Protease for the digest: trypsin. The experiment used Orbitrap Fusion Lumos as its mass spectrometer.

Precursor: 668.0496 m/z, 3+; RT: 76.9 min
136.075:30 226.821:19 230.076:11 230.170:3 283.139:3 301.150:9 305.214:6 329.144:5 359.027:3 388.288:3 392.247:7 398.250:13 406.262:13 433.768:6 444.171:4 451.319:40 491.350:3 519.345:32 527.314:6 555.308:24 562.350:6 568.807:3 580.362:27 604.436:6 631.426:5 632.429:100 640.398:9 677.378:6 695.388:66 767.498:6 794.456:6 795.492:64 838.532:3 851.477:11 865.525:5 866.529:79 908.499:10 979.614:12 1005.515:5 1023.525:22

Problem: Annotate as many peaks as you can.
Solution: 451.32 [y1] | 580.36 [y2] | 695.39 [y3] | 794.46 [y4] | 851.48 [y5] | 908.50 [y6] | 1023.53 [y7] | 568.81 [y8++] | 406.26 [b1] | 519.35 [b2] | 632.43 [b3] | 795.49 [b4] | 866.53 [b5] | 979.61 [b6] | 562.35 [y2-H2O] | 677.38 [y3-H2O] | 1005.52 [y7-H2O] | 491.35 [a2] | 604.44 [a3] | 767.50 [a4] | 838.53 [a5] | 230.08 [internal-N[Deamidated]GG] | 329.14 [internal-N[Deamidated]GGV] | 136.08 [immonium Y] | 305.21 [intact tag]

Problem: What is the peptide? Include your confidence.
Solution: [TMTpro]-TLLYAIN[Deamidated]GGVDEK[TMTpro] - near certain, 99%

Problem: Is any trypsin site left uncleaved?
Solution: Missed cleavages: none.

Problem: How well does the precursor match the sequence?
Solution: The computed m/z is 668.0499; the error is therefore -0.5 ppm.